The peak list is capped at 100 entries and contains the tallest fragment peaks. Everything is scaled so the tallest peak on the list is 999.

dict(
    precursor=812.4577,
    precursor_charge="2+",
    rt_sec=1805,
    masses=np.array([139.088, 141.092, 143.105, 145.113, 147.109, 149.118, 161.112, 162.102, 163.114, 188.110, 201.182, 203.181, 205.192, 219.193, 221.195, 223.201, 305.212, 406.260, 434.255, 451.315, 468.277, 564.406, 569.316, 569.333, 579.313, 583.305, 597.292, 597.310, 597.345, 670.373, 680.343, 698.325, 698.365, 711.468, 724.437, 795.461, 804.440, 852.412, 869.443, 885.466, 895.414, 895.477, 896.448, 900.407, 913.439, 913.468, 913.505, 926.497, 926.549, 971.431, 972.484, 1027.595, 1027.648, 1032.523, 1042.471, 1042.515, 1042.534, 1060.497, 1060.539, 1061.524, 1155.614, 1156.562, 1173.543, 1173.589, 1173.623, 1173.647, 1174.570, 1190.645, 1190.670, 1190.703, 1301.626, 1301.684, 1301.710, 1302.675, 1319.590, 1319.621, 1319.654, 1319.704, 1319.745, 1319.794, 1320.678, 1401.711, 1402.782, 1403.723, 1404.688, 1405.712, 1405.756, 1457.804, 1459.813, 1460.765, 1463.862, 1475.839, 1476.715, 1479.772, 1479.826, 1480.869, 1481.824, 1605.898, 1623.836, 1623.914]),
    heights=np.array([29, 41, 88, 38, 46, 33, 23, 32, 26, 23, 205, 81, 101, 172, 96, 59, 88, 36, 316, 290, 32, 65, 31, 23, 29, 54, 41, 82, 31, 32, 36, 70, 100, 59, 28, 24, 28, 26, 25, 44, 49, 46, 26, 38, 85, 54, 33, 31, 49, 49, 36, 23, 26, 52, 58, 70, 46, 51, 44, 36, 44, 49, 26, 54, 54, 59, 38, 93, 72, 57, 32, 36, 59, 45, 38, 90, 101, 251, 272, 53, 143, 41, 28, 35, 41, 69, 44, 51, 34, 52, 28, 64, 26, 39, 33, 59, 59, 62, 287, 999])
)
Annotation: 451.315 (y_1), 564.406 (y_2), 711.468 (y_3), 926.549 (y_5), 1027.595 (y_6), 1190.670 (y_7), 434.255 (b_1), 597.310 (b_2), 698.365 (b_3), 913.468 (b_5), 1060.539 (b_6), 1173.623 (b_7), 1173.647 (y_7-NH3), 579.313 (b_2-H2O), 680.343 (b_3-H2O), 896.448 (b_5-NH3), 1042.515 (b_6-H2O), 1155.614 (b_7-H2O), 1156.562 (b_7-NH3), 406.260 (a_1), 569.316 (a_2), 670.373 (a_3), 885.466 (a_5), 1032.523 (a_6), 1623.914 (precursor), 305.212 (intact tag)
Best candidate: [iTRAQ8plex]-EYTNTFLK[iTRAQ8plex]
Reliability: very high, 99%
Modified residues: an iTRAQ 8-plex tag on the N-terminus and an iTRAQ 8-plex tag on K8
Formula: C61[13C]14H118N16[15N]2O21
Share of listed intensity explained: 38%
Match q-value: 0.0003
Taxon: Felis catus
Observed mass: 1622.901 Da
Residues whose order the peaks leave open: N4-T5

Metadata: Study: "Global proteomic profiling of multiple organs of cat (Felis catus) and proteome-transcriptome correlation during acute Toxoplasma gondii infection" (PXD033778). This sample is of Felis catus origin. Sample conditions: time: 7 days post-infection. Proteins were subjected to digestion with trypsin. The data come from TripleTOF 5600.